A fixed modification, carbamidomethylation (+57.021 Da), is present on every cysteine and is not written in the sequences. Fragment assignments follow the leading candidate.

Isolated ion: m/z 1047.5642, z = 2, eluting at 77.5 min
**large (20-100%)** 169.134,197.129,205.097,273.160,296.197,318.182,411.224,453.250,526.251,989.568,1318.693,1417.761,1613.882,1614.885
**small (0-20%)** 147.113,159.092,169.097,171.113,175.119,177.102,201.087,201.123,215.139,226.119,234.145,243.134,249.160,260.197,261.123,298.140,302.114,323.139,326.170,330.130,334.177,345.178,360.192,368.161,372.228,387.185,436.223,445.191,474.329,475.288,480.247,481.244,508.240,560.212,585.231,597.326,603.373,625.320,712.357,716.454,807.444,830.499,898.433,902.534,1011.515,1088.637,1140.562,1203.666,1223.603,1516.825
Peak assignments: y1 at 147.11, W immonium at 159.09, int PV-CO at 169.13, int GL at 171.11, a2 at 177.10, int PV at 197.13, b2 at 205.10, int TL at 215.14, int IE at 243.13, y2 at 260.20, int YP at 261.12, int PVV at 296.20, b3 at 318.18, int VDD at 330.13, int GLY at 334.18, int YPV at 360.19, int PVVD at 411.22, a4 at 453.25, y4 at 474.33, b4 at 481.24, int PVVDD at 526.25, y5 at 603.37, int PVVDDV at 625.32, y6 at 716.45, y14²⁺ at 807.44, y7 at 902.53, y8 at 989.57, y9 at 1088.64, y10 at 1203.67, y11 at 1318.69, y12 at 1417.76, y13 at 1516.83, y14 at 1613.88, y14 iso1 at 1614.89
Leading candidate: FGLYPVVDDVSWIETLLK
Estimated probability: 99%
Lower-ranked matches: none
Chemical formula: C101H152N20O28
Monoisotopic mass: 2093.1085 Da
Mass error: +2.6 ppm
Explained intensity: 75%
Bonds covered: 15 of 17
Protein: Thiamine-phosphate synthase (thiE, B6EGV2)
Protein positions: 12-29
Order not fixed by the main ion series: F1-G2, T15-L16

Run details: organism=Aliivibrio salmonicida LFI1238. The study tests whether the fish pathogen Aliivibrio salmonicida LFI1238 can degrade and use chitin despite gene decay in its chitinolytic pathway. Proteomics was done on cultures grown on beta-chitin as the sole carbon source, split into supernatant, cell pellet and substrate-bound fractions, to detect the chitinase and lytic polysaccharide monooxygenases. The peptides result from digestion with trypsin. The mass spectrometer used was Q Exactive, with HCD as the fragmentation method.